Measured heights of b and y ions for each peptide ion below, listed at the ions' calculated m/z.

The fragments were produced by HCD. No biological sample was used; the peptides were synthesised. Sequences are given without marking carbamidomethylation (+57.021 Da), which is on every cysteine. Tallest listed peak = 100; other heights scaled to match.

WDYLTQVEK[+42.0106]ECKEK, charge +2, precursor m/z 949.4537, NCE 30
147.113 3 y_1
276.155 4 y_2
302.114 75 b_2
404.250 12 y_3
465.177 87 b_3
564.281 26 y_4
578.261 13 b_4
610.303 4 y_9²⁺
660.827 29 y_10²⁺
679.309 4 b_5
693.324 19 y_5
717.369 25 y_11²⁺
798.901 60 y_12²⁺
807.367 3 b_6
856.414 23 y_13²⁺
863.429 32 y_6
906.436 4 b_7
992.472 67 y_7
1091.540 58 y_8
1219.599 57 y_9
1320.646 100 y_10
1433.730 22 y_11
1596.794 9 y_12

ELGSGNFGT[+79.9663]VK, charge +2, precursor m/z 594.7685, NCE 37
147.113 100 y_1
243.134 25 b_2
246.181 20 y_2
300.155 7 b_3
484.217 12 y_4
631.285 11 y_5
802.349 22 y_7
946.403 24 y_9

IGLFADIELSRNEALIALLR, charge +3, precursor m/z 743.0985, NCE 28
171.113 13 b_2
175.119 11 y_1
284.197 24 b_3
431.265 5 b_4
472.324 8 y_4
584.862 3 y_10²⁺
585.408 8 y_5
617.329 5 b_6
628.378 11 y_11²⁺
684.920 13 y_12²⁺
698.492 5 y_6
749.441 26 y_13²⁺
765.402 8 b_14²⁺
769.529 5 y_7
805.983 26 y_14²⁺
863.497 58 y_15²⁺
899.015 92 y_16²⁺
972.540 100 b_9
1029.091 13 y_18²⁺
1057.602 55 y_19²⁺

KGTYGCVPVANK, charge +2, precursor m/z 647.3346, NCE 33
147.113 32 y_1
186.124 8 b_2
261.156 50 y_2
287.171 6 b_3
332.193 47 y_3
334.147 3 b_6²⁺
383.681 8 b_7²⁺
431.261 6 y_4
432.208 10 b_8²⁺
450.235 6 b_4
481.742 3 b_9²⁺
507.256 5 b_5
517.260 3 b_10²⁺
528.314 83 y_5
627.382 7 y_6
667.287 21 b_6
766.355 100 b_7
787.413 5 y_7
844.435 23 y_8
863.408 7 b_8
962.476 33 b_9
1007.498 12 y_9
1033.514 29 b_10
1108.546 5 y_10
1147.556 10 b_11
1165.567 19 y_11

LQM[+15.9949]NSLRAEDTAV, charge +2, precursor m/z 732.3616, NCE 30
118.086 12 y_1
189.123 40 y_2
242.150 100 b_2
587.780 48 b_10²⁺
638.304 62 b_11²⁺
673.822 26 b_12²⁺
761.379 16 y_7
859.445 17 b_7
874.463 26 y_8
930.483 17 b_8
961.495 21 y_9
1059.525 23 b_9
1075.538 44 y_10
1174.552 29 b_10
1222.573 74 y_11

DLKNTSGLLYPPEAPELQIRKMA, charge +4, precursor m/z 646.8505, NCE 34
221.095 3 y_2
229.118 4 b_2
349.190 2 y_3
357.213 2 b_3
415.224 4 b_8²⁺
430.263 3 y_7²⁺
461.587 11 y_12³⁺
471.256 2 b_4
471.766 2 b_9²⁺
493.938 58 y_13³⁺
505.292 4 y_4
543.310 10 y_9²⁺
572.304 2 b_5
578.829 12 y_10²⁺
618.376 4 y_5
643.350 4 y_11²⁺
659.336 1 b_6
691.877 40 y_12²⁺
705.382 1 y_19³⁺
716.357 9 b_7
740.403 100 y_13²⁺
746.434 3 y_6
750.391 2 b_14²⁺
821.935 4 y_14²⁺
829.441 14 b_8
859.518 3 y_7
878.477 1 y_15²⁺
942.525 9 b_9
988.561 1 y_8
1085.614 10 y_9
1105.589 1 b_10
1156.651 2 y_10

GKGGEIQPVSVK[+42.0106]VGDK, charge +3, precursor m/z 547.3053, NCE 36
147.113 17 y_1
186.124 16 b_2
262.140 3 y_2
271.650 2 b_6²⁺
300.167 3 b_4
319.161 20 y_3
335.680 8 b_7²⁺
384.206 2 b_8²⁺
418.230 28 y_4
429.209 25 b_5
485.782 8 y_9²⁺
542.293 31 b_6
588.335 39 y_5
670.352 47 b_7
687.404 21 y_6
774.436 100 y_7
873.504 15 y_8
970.557 49 y_9

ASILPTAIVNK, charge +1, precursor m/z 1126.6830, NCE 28
261.156 7 y_2
272.160 13 b_3
360.224 10 y_3
385.245 11 b_4
473.308 17 y_4
482.297 21 b_5
544.345 13 y_5
583.345 5 b_6
645.393 2 y_6
654.382 30 b_7
742.446 100 y_7
767.466 28 b_8
855.530 19 y_8
866.535 14 b_9
968.614 5 y_9
980.578 4 b_10

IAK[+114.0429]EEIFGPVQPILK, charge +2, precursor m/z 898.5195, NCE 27
147.113 6 y_1
185.128 2 b_2
260.197 13 y_2
373.281 2 y_3
427.266 45 b_3
470.334 63 y_4
556.309 19 b_4
598.392 8 y_5
663.856 3 b_11²⁺
685.352 25 b_5
794.513 36 y_7
798.436 45 b_6
806.459 43 y_13²⁺
841.977 21 y_14²⁺
851.535 92 y_8
945.504 39 b_7
998.603 100 y_9
1002.525 17 b_8
1111.687 38 y_10
1198.647 7 b_10
1240.730 45 y_11
1326.705 19 b_11
1369.773 46 y_12
1536.842 4 b_13
1611.911 1 y_13